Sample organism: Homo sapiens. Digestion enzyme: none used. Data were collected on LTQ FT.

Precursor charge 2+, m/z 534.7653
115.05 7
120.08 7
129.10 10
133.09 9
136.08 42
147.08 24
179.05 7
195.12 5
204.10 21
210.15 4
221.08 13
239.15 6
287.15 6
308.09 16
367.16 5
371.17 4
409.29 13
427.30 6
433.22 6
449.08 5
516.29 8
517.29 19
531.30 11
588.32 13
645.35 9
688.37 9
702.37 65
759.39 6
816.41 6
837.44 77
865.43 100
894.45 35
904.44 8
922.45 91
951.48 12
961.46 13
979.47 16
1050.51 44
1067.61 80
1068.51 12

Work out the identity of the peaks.
mz,ion
147.08,y2 +GA
204.10,y3 +G
367.16,y4 +Y
531.30,b5
588.32,b6 +G
645.35,b7 +G
702.37,b8 +G
865.43,b9 +Y
433.22,b9++
922.45,b10 +G
979.47,b11 +G
287.15,b2-NH3
904.44,b10-H2O
961.46,b11-H2O
837.44,a9
894.45,a10
951.48,a11
1068.51,parent
115.05,internal GG
120.08,imm. F
136.08,imm. Y

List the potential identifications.
#1 FRGGLGGGYGGA (confident)

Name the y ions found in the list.
y2, y3 and y4.